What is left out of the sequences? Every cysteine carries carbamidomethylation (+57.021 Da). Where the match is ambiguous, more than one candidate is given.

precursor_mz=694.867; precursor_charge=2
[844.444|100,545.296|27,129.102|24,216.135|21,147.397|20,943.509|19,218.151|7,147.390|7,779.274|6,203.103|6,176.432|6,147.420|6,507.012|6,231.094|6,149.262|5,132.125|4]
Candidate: TESKVPEVATEAK
Estimated confidence: fairly confident, 90%
Not ruled out: none found
Elemental formula: C59H101N15O23 | Monoisotopic mass: 1387.7195 Da | Share of listed intensity explained: 76% | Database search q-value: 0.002 | From protein: BAG domain-containing protein Samui isoform X1 (LOC113494748, A0A7E5VL35) | Neutral mass: 1387.719 Da | Residues whose order the peaks leave open: T1-K4, P6-E11, A12-K13
What each peak is: y2 at 218.151; y8 at 844.444; y9 at 943.509; b5 at 545.296; y1-H2O at 129.102; a2 at 203.103; internal-SK at 216.135

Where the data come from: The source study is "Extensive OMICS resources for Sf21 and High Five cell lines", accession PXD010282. Species in the dataset: Spodoptera frugiperda and Trichoplusia ni. The sample: strain: High Five; material: cells; extract: tryptic peptides, high pH reversed-phase prefractionated; method: MaxQuant Andromeda peak list, HCD FTMS. Proteins were cut into peptides with trypsin. Fragment m/z values are singly charged equivalents where a charge could be assigned, and as recorded otherwise.